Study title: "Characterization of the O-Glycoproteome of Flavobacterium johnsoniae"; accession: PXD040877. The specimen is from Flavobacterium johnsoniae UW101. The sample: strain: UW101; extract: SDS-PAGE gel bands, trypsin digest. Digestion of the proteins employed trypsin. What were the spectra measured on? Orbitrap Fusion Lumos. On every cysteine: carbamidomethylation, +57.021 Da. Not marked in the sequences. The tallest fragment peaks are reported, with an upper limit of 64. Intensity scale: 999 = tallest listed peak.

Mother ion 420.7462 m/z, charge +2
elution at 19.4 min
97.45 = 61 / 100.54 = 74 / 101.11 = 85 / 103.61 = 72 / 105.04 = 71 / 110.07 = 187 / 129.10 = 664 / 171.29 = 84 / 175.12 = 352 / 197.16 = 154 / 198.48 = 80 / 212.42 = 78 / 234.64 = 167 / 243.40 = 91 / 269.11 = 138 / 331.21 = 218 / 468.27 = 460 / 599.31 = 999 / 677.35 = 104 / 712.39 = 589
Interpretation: KLMHGVR (99%)
PTMs: none; Molecular formula: C36H65N13O8S; Theoretical neutral mass: 839.4800 Da; Cleavages seen: 5 of 6; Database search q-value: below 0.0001; Protein match: Amino acid/peptide transporter (Fjoh_1420, A5FK23); Residues: 552-558; Stretches of unproven order: G5-V6
Assigned peaks: y1 = 175.12, y3 = 331.21, y4 = 468.27, y4 2+ = 234.64, y5 = 599.31, y6 = 712.39, a1 = 101.11, internal-MH = 269.11, H immonium = 110.07